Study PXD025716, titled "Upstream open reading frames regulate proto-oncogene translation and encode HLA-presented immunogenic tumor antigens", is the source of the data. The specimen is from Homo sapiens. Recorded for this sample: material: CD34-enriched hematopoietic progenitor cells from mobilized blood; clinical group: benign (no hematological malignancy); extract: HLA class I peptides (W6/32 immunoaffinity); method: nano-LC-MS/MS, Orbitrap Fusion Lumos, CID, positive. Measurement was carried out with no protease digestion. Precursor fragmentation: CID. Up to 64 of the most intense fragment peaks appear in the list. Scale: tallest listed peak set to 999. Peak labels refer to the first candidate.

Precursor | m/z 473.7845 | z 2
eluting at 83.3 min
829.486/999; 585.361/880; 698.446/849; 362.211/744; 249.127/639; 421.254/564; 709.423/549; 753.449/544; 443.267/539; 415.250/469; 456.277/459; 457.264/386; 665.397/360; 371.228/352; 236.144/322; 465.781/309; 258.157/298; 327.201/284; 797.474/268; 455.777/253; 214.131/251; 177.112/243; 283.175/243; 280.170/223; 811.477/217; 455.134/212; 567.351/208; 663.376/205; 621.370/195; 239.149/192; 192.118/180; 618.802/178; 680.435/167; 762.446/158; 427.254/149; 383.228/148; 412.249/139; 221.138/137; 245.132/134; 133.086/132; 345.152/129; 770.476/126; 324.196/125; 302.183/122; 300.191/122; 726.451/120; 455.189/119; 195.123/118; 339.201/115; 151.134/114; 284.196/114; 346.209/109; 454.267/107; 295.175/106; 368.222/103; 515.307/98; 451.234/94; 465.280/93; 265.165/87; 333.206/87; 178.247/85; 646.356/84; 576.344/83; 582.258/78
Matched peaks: 249.127 is y_2 | 362.211 is y_3 | 576.344 is y_5 | 663.376 is y_6 | 762.446 is y_7 | 284.196 is b_3 | 371.228 is b_4 | 585.361 is b_6 | 698.446 is b_7 | 829.486 is b_8 | 454.267 is b_5-18 | 567.351 is b_6-18 | 680.435 is b_7-18 | 811.477 is b_8-18 | 300.191 is internal LVS
Putative IDs: {"ALVSTIIMV": 0.99}
Elemental formula: C43H79N9O12S
Theoretical neutral mass: 945.5569 Da
Share of listed intensity explained: 36%
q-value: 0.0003
Protein's organism: Homo sapiens
Residues whose order the peaks leave open: A1-L2, T5-I6